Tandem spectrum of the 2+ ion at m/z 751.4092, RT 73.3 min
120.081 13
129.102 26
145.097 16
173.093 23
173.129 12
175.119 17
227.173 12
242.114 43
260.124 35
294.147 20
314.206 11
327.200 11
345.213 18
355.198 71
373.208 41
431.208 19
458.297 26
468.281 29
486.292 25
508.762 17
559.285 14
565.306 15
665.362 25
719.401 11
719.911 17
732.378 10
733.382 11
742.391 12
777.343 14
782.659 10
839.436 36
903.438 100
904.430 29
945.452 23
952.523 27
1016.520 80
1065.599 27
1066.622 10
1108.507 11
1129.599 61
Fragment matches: y2 294.147 | y3 431.208 | y6 732.378 | y8 903.438 | y9 1016.520 | y9(2+) 508.762 | y10 1129.599 | y10(2+) 565.306 | y12(2+) 665.362 | b2 173.093 | b3 260.124 | b4 373.208 | b5 486.292 | y1-H2O 129.102 | y8-CH4SO 839.436 | y9-CH4SO 952.523 | y10-CH4SO 1065.599 | b3-H2O 242.114 | b4-H2O 355.198 | b5-H2O 468.281 | a2 145.097 | a4 345.213 | a5 458.297 | parent-H2O(2+) 742.391 | internal II 227.173 | internal SII 314.206
First choice: TASIIIGNSTLHM[Oxidation]K, probability 0.99
Modifications: oxidation on M13; Elemental formula: C64H112N18O21S; Mass error: +4.5 ppm; Bonds covered: 8 of 13; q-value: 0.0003; Protein match: Antiviral helicase SKI2 (SKI2, P35207); Residues: 1254-1267; Protein's organism: Saccharomyces cerevisiae; Measured neutral mass: 1500.804 Da

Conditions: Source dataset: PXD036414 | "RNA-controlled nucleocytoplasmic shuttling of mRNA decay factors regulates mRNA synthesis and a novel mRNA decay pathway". The sample originates from Saccharomyces cerevisiae. The sample: treatment: anti-FLAG pull-down (bait Xrn1-FLAG); extract: SDS-PAGE in-gel tryptic digest. The protein sample was treated with trypsin for digestion. The measurements used Q Exactive as the mass spectrometer and HCD for fragmentation.